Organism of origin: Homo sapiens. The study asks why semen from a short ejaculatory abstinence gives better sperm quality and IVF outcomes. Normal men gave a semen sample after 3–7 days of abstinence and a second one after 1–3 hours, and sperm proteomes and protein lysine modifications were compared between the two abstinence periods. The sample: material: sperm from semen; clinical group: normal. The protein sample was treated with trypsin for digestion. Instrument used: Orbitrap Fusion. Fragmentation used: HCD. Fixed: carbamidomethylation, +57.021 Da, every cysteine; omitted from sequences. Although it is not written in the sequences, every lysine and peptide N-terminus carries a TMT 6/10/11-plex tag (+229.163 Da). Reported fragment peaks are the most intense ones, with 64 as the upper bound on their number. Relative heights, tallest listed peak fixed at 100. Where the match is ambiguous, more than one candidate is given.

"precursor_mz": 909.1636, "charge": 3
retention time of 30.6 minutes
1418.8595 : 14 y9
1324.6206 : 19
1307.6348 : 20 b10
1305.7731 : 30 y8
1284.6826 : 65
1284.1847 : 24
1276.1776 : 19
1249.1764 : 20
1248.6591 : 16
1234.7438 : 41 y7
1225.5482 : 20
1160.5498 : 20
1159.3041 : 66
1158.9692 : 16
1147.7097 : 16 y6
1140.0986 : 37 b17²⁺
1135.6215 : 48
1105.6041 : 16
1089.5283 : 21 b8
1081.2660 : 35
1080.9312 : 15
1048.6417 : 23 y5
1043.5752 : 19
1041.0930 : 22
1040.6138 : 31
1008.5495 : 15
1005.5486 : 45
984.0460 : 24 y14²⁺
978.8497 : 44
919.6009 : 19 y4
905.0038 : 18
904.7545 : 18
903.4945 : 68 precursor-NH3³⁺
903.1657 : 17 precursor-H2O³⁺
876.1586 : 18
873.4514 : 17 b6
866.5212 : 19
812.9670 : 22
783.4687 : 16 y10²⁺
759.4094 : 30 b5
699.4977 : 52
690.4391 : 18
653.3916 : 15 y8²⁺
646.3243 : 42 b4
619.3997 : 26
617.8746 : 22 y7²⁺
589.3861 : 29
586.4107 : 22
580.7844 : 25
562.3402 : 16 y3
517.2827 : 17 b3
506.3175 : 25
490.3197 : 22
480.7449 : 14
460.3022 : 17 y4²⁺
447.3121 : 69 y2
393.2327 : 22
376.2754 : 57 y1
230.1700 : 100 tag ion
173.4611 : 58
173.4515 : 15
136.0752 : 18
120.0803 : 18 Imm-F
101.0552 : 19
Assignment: SAEEINSEAFLASVEKDAK
Probability: 90%
Also possible: none
Modifications: only the fixed ones; Formula: C111[13C]12H200N25[15N]3O40; Calculated monoisotopic mass: 2724.4790 Da; Precursor mass error: -3.7 ppm; Matched intensity: 43%; Backbone bonds with an ion: 15 of 18; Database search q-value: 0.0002; Residues the ladder does not order: S1-E3, S7-E8
Probably co-isolated: YLIATSEQPIAALHRDEWLRPEDLPIK, 4+, precursor 909.01. Ions: 506.3175 -> b2 | 586.4107 -> y3 | 619.3997 -> b3 | 690.4391 -> b4 | 699.4977 -> y4 | 1040.6138 -> y7 | 1135.6215 -> b8